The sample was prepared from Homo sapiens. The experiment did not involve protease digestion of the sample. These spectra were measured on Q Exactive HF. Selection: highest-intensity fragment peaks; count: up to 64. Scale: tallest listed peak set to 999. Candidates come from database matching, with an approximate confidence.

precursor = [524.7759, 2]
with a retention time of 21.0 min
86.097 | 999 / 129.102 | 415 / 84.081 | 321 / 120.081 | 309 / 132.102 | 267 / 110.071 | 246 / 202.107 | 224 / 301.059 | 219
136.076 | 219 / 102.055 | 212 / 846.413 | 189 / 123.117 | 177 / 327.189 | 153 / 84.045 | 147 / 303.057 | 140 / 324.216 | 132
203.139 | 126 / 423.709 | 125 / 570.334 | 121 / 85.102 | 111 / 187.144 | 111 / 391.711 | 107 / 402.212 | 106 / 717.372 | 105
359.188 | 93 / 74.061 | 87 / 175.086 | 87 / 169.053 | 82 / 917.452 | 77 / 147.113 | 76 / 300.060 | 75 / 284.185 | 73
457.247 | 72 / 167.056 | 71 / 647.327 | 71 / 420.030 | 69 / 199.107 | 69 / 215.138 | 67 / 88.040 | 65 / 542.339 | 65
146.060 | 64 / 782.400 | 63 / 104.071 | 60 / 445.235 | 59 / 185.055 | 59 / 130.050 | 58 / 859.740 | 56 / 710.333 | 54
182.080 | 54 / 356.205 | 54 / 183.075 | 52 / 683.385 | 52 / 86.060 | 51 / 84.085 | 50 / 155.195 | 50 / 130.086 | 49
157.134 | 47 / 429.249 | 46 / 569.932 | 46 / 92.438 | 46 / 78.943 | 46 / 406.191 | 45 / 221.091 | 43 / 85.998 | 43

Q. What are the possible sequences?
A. AQRTLM(+15.99)EAL
ID confidence: 98%

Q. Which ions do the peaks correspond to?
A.
- 74.06: immonium T
- 84.05: immonium E-H2O
- 86.10: immonium L/I
- 102.06: immonium E
- 132.10: y1
- 183.08: b2-NH3
- 203.14: y2
- 356.21: b3
- 359.19: b6++
- 423.71: b7++
- 429.25: a4
- 457.25: b4
- 542.34: a5
- 570.33: b5
- 717.37: b6
- 846.41: b7
- 917.45: b8

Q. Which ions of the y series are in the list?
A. y1 and y2.